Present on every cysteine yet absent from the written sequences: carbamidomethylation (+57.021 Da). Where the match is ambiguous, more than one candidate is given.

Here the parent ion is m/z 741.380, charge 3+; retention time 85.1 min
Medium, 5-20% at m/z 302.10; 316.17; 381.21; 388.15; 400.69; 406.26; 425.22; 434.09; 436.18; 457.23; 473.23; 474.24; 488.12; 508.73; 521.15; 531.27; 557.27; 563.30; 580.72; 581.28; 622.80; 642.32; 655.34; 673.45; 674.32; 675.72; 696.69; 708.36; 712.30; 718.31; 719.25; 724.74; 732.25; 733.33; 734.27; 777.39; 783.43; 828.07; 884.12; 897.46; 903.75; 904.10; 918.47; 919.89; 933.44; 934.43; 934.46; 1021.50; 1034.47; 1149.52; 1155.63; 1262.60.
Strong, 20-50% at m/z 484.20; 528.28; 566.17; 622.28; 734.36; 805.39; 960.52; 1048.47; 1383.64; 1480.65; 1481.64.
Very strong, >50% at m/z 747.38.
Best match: NM(ox)VLM(ox)IILLTDGEPNTYPR
Reliability: good
Elemental formula: C97H160N24O31S2 | Theoretical neutral mass: 2221.1123 Da | Explained intensity: 24% | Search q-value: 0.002 | Measured neutral mass: 2221.118 Da
Identified fragments: 747.38 y6, 1048.47 y9, 734.36 b6, 960.52 b8, 933.44 y8, 1149.52 y10, 1262.60 y11, 622.80 y11-18^2, 474.24 b4, 302.10 int DGE

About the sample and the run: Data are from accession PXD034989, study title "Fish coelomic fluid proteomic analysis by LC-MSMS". Enzyme: trypsin. Instrument: timsTOF Pro.